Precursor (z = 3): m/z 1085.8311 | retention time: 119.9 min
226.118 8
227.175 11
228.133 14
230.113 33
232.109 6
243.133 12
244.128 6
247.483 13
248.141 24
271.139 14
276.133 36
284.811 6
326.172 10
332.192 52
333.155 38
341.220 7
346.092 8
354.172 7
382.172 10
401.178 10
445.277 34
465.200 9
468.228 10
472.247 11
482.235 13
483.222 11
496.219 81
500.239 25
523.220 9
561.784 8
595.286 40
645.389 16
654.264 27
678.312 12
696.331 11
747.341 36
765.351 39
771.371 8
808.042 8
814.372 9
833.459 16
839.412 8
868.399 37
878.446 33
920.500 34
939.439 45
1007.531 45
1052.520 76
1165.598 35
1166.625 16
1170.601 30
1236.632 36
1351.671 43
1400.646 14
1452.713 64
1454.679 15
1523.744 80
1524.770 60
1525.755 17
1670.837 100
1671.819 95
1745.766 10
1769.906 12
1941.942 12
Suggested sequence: (cam)-FAGYVTSIAATELEDDDDDYSSSTSLLGQK - 0.40
Neutral mass: 3254.471 Da
Matched peaks: int AAT-H2O 226.118, int AAT 244.128, a_2 248.141, b_2 276.133, y_3 332.192, b_3 333.155, y_4 445.277, b_4 496.219, b_5 595.286, y_6 645.389, b_6-H2O 678.312, b_6 696.331, b_7-H2O 765.351, y_8 833.459, b_8-H2O 878.446, y_9 920.500, y_10 1007.531, y_11 1170.601, y_13 1400.646

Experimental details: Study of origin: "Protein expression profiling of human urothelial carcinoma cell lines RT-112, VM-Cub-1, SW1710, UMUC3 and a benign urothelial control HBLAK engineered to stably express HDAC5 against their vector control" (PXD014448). Sample species: Homo sapiens. Conditions of this sample: strain: RT-112; material: cultured cells; genotype: HDAC5 overexpression (lentiviral); health: urothelial carcinoma; medium: DMEM GlutaMAX with 10% fetal calf serum. The enzyme used for digestion was trypsin. Spectra were acquired by HCD fragmentation; the instrument was Q Exactive.